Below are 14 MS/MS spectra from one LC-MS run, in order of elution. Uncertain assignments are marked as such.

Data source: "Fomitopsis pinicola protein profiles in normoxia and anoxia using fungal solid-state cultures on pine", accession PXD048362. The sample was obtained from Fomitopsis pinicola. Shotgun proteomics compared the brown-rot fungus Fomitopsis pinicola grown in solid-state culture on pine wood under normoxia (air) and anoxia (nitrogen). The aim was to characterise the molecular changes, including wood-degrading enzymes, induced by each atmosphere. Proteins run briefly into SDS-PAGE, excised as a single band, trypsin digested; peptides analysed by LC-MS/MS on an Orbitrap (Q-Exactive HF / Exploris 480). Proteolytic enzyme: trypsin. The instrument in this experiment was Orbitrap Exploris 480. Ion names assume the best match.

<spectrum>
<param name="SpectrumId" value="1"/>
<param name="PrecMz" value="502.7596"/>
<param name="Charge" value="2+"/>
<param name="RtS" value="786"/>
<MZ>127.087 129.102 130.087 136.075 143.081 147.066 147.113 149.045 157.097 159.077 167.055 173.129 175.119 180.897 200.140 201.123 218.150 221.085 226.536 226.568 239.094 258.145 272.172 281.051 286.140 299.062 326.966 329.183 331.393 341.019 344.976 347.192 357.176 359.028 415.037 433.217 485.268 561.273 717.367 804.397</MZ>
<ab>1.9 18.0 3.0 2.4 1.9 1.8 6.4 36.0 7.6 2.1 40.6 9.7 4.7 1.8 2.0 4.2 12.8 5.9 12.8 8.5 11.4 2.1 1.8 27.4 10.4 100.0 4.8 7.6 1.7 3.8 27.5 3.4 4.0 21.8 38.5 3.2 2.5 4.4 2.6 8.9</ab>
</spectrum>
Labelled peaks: 173.129 -> a2, 175.119 -> y1, 201.123 -> b2, 433.217 -> y5, 561.273 -> y6, 717.367 -> y8, 804.397 -> y9
Candidate peptides:
* SLSGVQSGGGR	highly likely, 90%

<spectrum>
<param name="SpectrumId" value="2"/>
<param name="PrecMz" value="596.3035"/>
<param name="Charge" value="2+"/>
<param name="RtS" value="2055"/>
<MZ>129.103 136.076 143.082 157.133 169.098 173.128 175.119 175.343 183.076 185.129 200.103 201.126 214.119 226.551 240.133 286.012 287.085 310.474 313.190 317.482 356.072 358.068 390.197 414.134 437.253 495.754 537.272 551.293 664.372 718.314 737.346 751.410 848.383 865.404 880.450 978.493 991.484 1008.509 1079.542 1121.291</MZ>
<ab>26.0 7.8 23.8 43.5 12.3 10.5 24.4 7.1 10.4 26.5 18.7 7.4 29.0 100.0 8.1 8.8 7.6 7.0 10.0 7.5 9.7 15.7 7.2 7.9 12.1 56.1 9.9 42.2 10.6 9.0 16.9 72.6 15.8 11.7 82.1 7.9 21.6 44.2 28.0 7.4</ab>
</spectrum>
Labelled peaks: 129.103 -> y1-H2O, 143.082 -> b2, 214.119 -> b3, 390.197 -> y3, 437.253 -> b5-H2O, 537.272 -> y4, 737.346 -> y6, 848.383 -> y7-NH3, 865.404 -> y7, 978.493 -> y8
Candidate peptides:
* AAALQAEFNEK	almost certain, 99%
Looks chimeric with: LAQESINYVR, 2+, precursor 596.82. Ions: 175.119 -> y1, 185.129 -> b2, 313.190 -> b3, 551.293 -> y4, 751.410 -> y6, 880.450 -> y7, 1008.509 -> y8, 1079.542 -> y9

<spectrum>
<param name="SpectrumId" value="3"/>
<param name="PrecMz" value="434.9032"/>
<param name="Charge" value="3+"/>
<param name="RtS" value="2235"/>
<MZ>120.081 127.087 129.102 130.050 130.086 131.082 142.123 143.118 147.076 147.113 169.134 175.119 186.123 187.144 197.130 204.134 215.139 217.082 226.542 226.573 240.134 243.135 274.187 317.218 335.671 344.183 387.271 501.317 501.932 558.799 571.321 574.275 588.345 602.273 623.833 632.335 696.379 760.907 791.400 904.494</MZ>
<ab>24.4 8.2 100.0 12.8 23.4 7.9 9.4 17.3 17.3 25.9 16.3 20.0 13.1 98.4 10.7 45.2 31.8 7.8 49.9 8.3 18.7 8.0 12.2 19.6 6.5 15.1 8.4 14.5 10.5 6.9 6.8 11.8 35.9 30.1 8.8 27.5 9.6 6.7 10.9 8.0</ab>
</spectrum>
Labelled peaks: 175.119 -> y1, 274.187 -> y2, 387.271 -> y3, 501.317 -> y4, 571.321 -> y5-NH3, 574.275 -> a5, 588.345 -> y5, 602.273 -> b5
Candidate peptides:
* AMRNELSNLVR	almost certain, 99%

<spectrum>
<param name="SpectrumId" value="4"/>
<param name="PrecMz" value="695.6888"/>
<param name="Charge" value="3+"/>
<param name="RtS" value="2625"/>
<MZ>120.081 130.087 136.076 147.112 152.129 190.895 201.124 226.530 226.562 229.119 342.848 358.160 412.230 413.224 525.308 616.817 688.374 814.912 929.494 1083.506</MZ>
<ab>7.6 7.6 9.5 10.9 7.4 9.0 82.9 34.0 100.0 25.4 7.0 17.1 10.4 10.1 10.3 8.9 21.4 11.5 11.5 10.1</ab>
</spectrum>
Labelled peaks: 130.087 -> y1-NH3, 136.076 -> Imm-Y, 147.112 -> y1, 201.124 -> a2, 229.119 -> b2, 358.160 -> b3, 412.230 -> y3, 413.224 -> y6++, 525.308 -> y4, 688.374 -> y5, 814.912 -> y14++
Candidate peptides:
* DIEVDGHGPLNIHYIHQK	highly likely, 90%

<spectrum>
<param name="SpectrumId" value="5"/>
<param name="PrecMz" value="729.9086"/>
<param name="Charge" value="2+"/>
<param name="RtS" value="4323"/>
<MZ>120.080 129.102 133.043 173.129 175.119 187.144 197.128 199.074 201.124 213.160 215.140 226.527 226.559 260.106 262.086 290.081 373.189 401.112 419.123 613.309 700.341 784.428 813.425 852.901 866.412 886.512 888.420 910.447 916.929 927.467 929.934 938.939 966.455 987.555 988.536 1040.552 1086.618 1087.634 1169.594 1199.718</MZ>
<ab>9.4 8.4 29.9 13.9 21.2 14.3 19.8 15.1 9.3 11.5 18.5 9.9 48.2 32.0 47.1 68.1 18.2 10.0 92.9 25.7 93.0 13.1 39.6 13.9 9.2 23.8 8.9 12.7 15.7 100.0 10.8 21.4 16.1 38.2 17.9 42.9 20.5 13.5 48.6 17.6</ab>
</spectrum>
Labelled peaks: 133.043 -> Imm-C(cam), 175.119 -> y1, 260.106 -> b2, 373.189 -> b3, 886.512 -> y10, 987.555 -> y11, 1086.618 -> y12, 1199.718 -> y13
Candidate peptides:
* VC(cam)IVTGVGSLAGIGR	highly likely, 90%
Looks chimeric with: C(cam)EEINISGSFFR, 2+, precursor 729.84. Ions: 290.081 -> b2, 419.123 -> b3, 613.309 -> y5, 700.341 -> y6, 813.425 -> y7, 927.467 -> y8, 1040.552 -> y9, 1169.594 -> y10

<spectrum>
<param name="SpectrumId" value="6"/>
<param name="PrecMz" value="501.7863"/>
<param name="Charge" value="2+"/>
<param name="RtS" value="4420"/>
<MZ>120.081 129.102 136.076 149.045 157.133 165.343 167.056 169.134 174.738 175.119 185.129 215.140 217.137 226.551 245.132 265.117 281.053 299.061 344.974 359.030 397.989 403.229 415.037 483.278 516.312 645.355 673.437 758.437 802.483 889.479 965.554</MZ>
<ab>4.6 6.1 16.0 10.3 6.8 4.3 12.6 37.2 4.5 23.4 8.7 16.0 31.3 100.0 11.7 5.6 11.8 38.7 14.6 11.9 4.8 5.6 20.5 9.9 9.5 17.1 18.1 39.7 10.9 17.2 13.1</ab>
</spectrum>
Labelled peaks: 175.119 -> y1, 217.137 -> a2, 245.132 -> b2, 403.229 -> y3, 516.312 -> y4, 645.355 -> y5, 758.437 -> y6, 889.479 -> y7
Candidate peptides:
* LMLEILDR	almost certain, 99%

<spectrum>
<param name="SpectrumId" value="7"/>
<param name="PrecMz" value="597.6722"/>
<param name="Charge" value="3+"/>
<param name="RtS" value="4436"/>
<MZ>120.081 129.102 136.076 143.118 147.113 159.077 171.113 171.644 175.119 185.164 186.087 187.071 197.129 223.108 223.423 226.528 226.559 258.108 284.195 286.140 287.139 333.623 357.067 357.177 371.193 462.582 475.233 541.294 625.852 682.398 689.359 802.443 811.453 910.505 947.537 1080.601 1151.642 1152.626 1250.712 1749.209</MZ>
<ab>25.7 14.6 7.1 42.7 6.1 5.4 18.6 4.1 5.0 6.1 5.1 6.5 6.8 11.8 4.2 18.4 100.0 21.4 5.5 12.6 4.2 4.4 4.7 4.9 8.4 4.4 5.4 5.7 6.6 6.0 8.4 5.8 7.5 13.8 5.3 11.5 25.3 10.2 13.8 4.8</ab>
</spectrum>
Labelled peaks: 136.076 -> Imm-Y, 143.118 -> a2, 171.113 -> b2, 175.119 -> y1, 258.108 -> internal DAA, 284.195 -> internal AIV, 286.140 -> b3, 357.177 -> b4, 371.193 -> internal DAAI, 541.294 -> b6, 625.852 -> y11++, 682.398 -> y12++, 802.443 -> y15-NH3++, 910.505 -> y7, 1080.601 -> y9, 1151.642 -> y10, 1250.712 -> y11
Candidate peptides:
* AVDAAIVAAVTKTEYLR	almost certain, 99%

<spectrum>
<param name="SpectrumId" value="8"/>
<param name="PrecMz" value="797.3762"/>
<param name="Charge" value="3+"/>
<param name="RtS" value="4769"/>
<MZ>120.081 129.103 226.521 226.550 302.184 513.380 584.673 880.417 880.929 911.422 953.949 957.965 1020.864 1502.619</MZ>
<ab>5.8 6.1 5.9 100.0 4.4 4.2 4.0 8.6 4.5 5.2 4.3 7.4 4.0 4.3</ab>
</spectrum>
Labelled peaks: 120.081 -> Imm-F, 880.417 -> y15++, 911.422 -> y7, 953.949 -> y16++
Candidate peptides:
* LGNQAM(ox)GISSNFDKIFDMTER	about even, 55%

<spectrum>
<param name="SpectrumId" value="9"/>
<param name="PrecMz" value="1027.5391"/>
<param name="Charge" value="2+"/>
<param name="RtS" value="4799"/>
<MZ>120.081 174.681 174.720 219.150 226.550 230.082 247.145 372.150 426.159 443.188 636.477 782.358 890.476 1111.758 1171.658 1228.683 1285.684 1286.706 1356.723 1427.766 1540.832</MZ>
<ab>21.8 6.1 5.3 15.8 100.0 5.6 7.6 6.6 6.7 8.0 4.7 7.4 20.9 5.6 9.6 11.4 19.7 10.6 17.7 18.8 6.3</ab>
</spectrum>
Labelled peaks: 120.081 -> Imm-F, 372.150 -> b4, 426.159 -> b5-NH3, 443.188 -> b5, 890.476 -> y8, 1171.658 -> y11, 1228.683 -> y12, 1285.684 -> y13, 1356.723 -> y14, 1427.766 -> y15, 1540.832 -> y16
Candidate peptides:
* AANDAAIAAGGPAIPAITEGFR	highly likely, 90%

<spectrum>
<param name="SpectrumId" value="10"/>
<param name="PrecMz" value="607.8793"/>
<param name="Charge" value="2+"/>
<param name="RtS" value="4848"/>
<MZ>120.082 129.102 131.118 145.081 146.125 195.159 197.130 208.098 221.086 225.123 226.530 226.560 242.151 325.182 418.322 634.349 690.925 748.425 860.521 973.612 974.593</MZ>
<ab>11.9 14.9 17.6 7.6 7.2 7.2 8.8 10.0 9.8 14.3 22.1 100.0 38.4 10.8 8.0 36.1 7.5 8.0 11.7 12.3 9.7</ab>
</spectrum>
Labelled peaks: 129.102 -> y1-H2O, 225.123 -> b2-NH3, 242.151 -> b2, 634.349 -> y5, 860.521 -> y7, 973.612 -> y8
Candidate peptides:
* LQIILPNLYK	highly likely, 90%

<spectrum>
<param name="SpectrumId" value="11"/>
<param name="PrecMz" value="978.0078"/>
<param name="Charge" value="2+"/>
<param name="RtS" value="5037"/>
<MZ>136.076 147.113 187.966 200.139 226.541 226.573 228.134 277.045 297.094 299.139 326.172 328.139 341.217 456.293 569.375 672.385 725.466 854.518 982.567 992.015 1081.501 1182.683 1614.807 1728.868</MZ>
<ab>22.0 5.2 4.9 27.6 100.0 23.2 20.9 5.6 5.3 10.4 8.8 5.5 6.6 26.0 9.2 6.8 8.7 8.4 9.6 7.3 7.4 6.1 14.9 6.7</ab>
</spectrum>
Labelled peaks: 200.139 -> a2, 228.134 -> b2, 341.217 -> b3, 456.293 -> y4, 569.375 -> y5, 725.466 -> y7, 854.518 -> y8, 982.567 -> y9, 1182.683 -> y11, 1614.807 -> y15
Candidate peptides:
* NIISDDDSLQEGVLPALR	highly likely, 90%

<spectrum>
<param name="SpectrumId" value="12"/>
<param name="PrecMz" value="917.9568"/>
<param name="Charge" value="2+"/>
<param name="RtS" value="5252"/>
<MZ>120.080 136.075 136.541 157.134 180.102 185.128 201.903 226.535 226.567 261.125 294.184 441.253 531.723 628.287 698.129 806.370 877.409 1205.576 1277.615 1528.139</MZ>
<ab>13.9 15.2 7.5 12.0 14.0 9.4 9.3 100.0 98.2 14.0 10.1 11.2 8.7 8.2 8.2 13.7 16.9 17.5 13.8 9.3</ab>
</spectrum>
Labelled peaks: 120.080 -> Imm-F, 136.075 -> Imm-Y, 157.134 -> a2, 185.128 -> b2, 294.184 -> y2, 441.253 -> y3, 806.370 -> y6, 877.409 -> y7, 1205.576 -> y10
Candidate peptides:
* AILM(ox)NASQLASYDFFK	highly likely, 90%

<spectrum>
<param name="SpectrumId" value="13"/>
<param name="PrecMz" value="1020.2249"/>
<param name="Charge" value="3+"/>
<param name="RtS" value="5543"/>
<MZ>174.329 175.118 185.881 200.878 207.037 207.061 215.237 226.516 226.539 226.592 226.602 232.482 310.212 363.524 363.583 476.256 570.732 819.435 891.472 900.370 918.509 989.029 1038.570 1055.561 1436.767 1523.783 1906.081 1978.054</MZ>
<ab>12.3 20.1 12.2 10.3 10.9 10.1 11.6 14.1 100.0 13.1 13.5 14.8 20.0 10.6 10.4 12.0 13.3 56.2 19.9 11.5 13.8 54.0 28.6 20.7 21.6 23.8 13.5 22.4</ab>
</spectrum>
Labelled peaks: 175.118 -> y1, 310.212 -> b3-H2O, 819.435 -> y7, 918.509 -> y8, 989.029 -> y19++, 1038.570 -> y20++, 1055.561 -> y9, 1436.767 -> y13, 1523.783 -> y14
Candidate peptides:
* LTIVEAENIVPVGSISPNAVHVPGIYVDR	highly likely, 90%

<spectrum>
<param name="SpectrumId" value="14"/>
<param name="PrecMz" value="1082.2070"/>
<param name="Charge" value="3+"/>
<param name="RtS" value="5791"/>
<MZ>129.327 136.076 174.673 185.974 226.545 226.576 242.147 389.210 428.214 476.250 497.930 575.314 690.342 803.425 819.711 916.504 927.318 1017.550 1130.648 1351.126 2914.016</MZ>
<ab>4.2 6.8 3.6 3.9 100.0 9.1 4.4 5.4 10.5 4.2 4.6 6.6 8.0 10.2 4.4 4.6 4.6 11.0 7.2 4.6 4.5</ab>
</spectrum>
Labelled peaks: 136.076 -> Imm-Y, 242.147 -> b3, 389.210 -> y4, 428.214 -> b5, 476.250 -> y5, 575.314 -> y6, 690.342 -> y7, 803.425 -> y8, 916.504 -> y9, 1017.550 -> y10, 1130.648 -> y11
Candidate peptides:
* AAVDAVQEYFQTNKDAEAYITILDVSGNAK	highly likely, 90%